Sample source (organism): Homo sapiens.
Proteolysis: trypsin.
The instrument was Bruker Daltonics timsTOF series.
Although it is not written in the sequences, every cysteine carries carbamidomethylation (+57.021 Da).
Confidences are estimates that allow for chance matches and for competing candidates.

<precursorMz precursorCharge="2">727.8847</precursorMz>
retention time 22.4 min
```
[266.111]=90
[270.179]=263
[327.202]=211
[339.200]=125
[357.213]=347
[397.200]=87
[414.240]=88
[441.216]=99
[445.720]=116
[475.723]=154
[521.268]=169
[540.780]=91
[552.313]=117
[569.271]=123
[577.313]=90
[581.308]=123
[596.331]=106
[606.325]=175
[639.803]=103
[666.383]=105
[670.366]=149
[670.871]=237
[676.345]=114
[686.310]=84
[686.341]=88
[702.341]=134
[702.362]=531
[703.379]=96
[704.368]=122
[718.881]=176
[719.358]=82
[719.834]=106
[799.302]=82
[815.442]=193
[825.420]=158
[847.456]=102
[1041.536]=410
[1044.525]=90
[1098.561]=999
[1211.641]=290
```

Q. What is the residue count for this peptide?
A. The peptide has 13 residues.

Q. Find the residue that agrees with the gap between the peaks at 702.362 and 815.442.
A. A gap of 113.080 fits leucine or isoleucine (L/I), residue mass 113.084.

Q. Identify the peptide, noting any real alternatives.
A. DKLGPEIPLAMDR (prob. 0.99)

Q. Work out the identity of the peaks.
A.
* 339.200 = b3-H2O+
* 357.213 = b3+
* 414.240 = b4+
* 521.268 = y9++
* 540.780 = y10-H2O++
* 606.325 = y11++
* 670.366 = y12++
* 670.871 = y12++ isotope
* 702.362 = y6+
* 718.881 = parent-H2O++
* 815.442 = y7+
* 1041.536 = y9+
* 1098.561 = y10+
* 1211.641 = y11+

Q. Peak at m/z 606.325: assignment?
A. m/z 606.325 is y11++: the last 11 residues (LGPEIPLAMDR), charge 2+.